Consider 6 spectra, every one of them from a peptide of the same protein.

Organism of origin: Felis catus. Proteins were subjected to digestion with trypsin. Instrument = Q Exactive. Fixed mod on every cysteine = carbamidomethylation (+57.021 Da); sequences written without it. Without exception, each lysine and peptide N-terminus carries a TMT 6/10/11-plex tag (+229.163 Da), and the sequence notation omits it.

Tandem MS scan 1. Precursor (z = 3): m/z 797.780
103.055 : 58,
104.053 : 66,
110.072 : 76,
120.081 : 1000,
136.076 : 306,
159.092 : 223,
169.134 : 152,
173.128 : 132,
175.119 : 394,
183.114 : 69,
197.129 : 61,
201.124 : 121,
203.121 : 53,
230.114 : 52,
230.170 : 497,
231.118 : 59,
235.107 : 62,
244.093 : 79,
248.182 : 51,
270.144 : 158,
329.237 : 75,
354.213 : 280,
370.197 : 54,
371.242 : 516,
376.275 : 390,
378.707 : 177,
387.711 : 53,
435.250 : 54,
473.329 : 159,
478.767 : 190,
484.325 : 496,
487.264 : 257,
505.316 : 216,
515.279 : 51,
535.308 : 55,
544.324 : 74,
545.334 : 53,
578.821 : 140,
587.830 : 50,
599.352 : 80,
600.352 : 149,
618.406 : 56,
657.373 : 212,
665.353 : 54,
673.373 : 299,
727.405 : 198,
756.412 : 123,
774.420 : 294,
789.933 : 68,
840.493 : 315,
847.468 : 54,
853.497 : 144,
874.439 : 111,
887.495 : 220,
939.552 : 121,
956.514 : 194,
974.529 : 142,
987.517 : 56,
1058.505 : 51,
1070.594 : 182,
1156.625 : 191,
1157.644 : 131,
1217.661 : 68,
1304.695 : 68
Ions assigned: 104.053 is immonium M, 120.081 is immonium F, 169.134 is int(PV-CO), 173.128 is int(LS-CO), 175.119 is y_1, 183.114 is int(LS-H2O), 197.129 is int(PV), 201.124 is int(LS), 230.170 is whole tag, 235.107 is int(SF), 244.093 is int(NE), 329.237 is b_1, 354.213 is y_3-NH3, 371.242 is y_3, 484.325 is y_4, 544.324 is b_3, 599.352 is y_5, 673.373 is b_4, 727.405 is y_6, 756.412 is b_5-H2O, 774.420 is b_5, 840.493 is y_7, 887.495 is b_6, 939.552 is y_8, 956.514 is b_7-H2O, 974.529 is b_7, 1070.594 is y_9, 1156.625 is b_9-H2O, 1157.644 is b_9-NH3, 1217.661 is y_10, 1304.695 is y_11
ID: VTNETLSLSFMVLQDIPVR (firm, 99%)

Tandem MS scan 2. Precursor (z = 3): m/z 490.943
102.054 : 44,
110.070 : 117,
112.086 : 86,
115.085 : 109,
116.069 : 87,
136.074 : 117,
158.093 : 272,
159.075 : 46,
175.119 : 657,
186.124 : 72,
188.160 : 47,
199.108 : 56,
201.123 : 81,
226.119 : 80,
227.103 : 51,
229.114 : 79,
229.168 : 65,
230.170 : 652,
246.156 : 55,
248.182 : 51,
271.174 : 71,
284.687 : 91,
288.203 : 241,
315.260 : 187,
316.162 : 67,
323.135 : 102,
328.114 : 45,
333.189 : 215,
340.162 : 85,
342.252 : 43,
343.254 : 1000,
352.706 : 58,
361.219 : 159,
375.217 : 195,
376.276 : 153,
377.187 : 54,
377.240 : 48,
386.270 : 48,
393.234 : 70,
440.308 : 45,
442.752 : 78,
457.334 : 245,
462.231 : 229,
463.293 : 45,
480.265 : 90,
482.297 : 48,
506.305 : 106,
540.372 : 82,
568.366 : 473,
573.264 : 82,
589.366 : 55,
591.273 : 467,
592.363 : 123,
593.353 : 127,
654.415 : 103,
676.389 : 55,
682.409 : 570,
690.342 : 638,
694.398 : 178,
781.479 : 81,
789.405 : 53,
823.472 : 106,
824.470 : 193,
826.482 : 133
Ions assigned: 102.054 is immonium E, 112.086 is immonium R-NH3, 158.093 is y_1-NH3, 159.075 is int(SA), 175.119 is y_1, 226.119 is int(PQ), 230.170 is whole tag, 246.156 is y_2, 315.260 is a_1, 316.162 is y_3-NH3, 333.189 is y_3, 340.162 is int(PQN), 343.254 is b_1, 440.308 is b_2, 462.231 is y_4, 540.372 is a_3, 568.366 is b_3, 573.264 is y_5-H2O, 591.273 is y_5, 654.415 is a_4, 682.409 is b_4, 690.342 is y_6, 781.479 is b_5, 789.405 is y_7
ID: LPQNVVEESAR (firm, 99%)

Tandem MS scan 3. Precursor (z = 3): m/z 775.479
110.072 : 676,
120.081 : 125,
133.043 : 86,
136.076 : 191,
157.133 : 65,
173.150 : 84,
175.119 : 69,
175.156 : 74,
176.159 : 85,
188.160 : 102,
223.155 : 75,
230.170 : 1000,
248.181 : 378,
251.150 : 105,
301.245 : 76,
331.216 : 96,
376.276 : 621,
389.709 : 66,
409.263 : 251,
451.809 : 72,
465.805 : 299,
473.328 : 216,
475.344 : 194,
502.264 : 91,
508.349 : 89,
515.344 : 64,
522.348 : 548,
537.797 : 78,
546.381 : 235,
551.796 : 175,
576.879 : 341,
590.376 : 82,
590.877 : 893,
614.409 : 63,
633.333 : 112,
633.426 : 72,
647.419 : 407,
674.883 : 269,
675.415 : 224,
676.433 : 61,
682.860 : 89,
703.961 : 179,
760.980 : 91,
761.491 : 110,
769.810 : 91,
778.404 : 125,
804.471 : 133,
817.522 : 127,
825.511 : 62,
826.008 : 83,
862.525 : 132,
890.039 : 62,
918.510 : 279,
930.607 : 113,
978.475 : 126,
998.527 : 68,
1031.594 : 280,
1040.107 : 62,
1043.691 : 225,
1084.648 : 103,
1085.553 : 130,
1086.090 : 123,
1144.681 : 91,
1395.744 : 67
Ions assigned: 110.072 is immonium H, 223.155 is int(LH-CO), 230.170 is whole tag, 251.150 is int(LH), 331.216 is b_1, 376.276 is y_1, 409.263 is b_3 2+, 465.805 is b_4 2+, 475.344 is y_2, 522.348 is b_5 2+, 546.381 is y_3, 590.877 is b_6 2+, 647.419 is b_7 2+, 703.961 is b_8 2+, 760.980 is b_9 2+, 804.471 is y_5, 817.522 is b_3, 825.511 is b_10 2+, 826.008 is b_10 2+ isotope, 918.510 is y_6, 930.607 is b_4, 1031.594 is y_7, 1043.691 is b_5, 1144.681 is y_8
ID: TKELLHLLNEEAVK (firm, 99%)

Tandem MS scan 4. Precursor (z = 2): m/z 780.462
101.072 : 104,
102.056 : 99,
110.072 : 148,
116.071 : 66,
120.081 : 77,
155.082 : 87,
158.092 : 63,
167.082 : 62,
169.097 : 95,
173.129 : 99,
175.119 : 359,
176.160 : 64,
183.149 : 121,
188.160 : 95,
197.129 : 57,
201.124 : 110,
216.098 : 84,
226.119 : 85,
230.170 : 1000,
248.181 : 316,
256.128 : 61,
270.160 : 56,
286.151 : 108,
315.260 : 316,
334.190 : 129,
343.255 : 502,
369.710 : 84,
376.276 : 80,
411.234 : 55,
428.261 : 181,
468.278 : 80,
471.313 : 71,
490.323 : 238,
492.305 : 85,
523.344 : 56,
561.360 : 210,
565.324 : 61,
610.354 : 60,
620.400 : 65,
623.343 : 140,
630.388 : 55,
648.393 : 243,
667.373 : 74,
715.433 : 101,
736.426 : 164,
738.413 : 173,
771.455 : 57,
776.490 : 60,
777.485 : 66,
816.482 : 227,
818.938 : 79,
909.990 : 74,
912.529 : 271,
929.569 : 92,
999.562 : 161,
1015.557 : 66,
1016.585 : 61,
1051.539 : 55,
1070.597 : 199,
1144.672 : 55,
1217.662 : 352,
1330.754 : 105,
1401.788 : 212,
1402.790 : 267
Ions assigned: 101.072 is immonium Q, 120.081 is immonium F, 158.092 is y_1-NH3, 169.097 is int(PA), 173.129 is int(IS-CO), 175.119 is y_1, 201.124 is int(IS), 216.098 is int(SQ), 230.170 is whole tag, 256.128 is int(ASP), 286.151 is y_2-NH3, 315.260 is a_1, 343.255 is b_1, 490.323 is b_2, 561.360 is b_3, 610.354 is int(PAISQL), 620.400 is a_4, 630.388 is b_4-H2O, 648.393 is b_4, 771.455 is prec-H2O 2+, 816.482 is b_6, 912.529 is y_8, 929.569 is b_7, 999.562 is y_9, 1070.597 is y_10, 1217.662 is y_11
ID: LFASPAISQLQR (firm, 99%)

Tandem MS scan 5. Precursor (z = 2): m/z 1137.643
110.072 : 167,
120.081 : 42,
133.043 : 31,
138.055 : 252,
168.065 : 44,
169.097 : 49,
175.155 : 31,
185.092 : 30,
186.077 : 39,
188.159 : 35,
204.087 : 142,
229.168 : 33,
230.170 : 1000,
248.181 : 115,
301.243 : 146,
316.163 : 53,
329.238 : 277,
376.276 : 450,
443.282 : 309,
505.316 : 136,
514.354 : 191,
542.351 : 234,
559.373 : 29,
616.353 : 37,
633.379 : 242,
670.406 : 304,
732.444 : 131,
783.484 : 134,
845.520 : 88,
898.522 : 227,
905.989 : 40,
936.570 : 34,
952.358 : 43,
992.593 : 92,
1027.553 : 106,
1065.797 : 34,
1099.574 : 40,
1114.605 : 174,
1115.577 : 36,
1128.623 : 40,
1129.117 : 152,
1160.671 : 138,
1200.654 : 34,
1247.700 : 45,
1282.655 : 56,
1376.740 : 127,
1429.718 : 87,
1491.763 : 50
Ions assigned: 120.081 is immonium F, 169.097 is int(PA), 185.092 is int(SP), 230.170 is whole tag, 301.243 is a_1, 316.163 is int(PAF), 329.238 is b_1, 376.276 is y_1, 443.282 is b_2, 505.316 is y_2, 514.354 is a_3, 542.351 is b_3, 616.353 is y_3-NH3, 633.379 is y_3, 670.406 is b_4, 732.444 is y_4, 783.484 is b_5, 845.520 is y_5, 898.522 is b_6, 992.593 is y_6, 1027.553 is b_7, 1114.605 is b_8, 1128.623 is prec-H2O 2+, 1129.117 is prec-NH3 2+, 1160.671 is y_8, 1247.700 is y_9, 1376.740 is y_10, 1491.763 is y_11
ID: VNVQLDESPAFLVQEK (firm, 99%)

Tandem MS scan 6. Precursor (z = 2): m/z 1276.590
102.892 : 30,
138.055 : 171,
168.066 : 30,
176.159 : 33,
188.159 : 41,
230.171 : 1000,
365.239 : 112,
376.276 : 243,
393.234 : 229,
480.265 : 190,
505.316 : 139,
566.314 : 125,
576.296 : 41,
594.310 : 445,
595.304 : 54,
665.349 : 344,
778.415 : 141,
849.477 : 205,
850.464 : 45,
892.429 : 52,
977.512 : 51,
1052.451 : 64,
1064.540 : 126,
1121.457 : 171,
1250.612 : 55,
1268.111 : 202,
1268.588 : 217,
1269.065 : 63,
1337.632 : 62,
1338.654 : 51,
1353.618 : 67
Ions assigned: 230.171 is whole tag, 365.239 is a_1, 376.276 is y_1, 393.234 is b_1, 480.265 is b_2, 505.316 is y_2, 566.314 is a_3, 576.296 is b_3-H2O, 594.310 is b_3, 665.349 is y_3, 849.477 is y_5, 892.429 is b_6, 977.512 is y_6, 1052.451 is b_7, 1064.540 is y_7, 1250.612 is y_9, 1337.632 is y_10
ID: YSNPSNCYSGESQAICEK (firm, 99%)

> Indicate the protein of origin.
Alpha-2-macroglobulin (A2M, A0ABI7YCN6).

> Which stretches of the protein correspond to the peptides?
YSNPSNCYSGESQAICEK (261-278), LFASPAISQLQR (694-705), VNVQLDESPAFLVQEK (816-831), LPQNVVEESAR (925-935), TKELLHLLNEEAVK (1153-1166), VTNETLSLSFMVLQDIPVR (1412-1430).

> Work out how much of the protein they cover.
The protein has 1464 residues and they cover 90 of them (6%).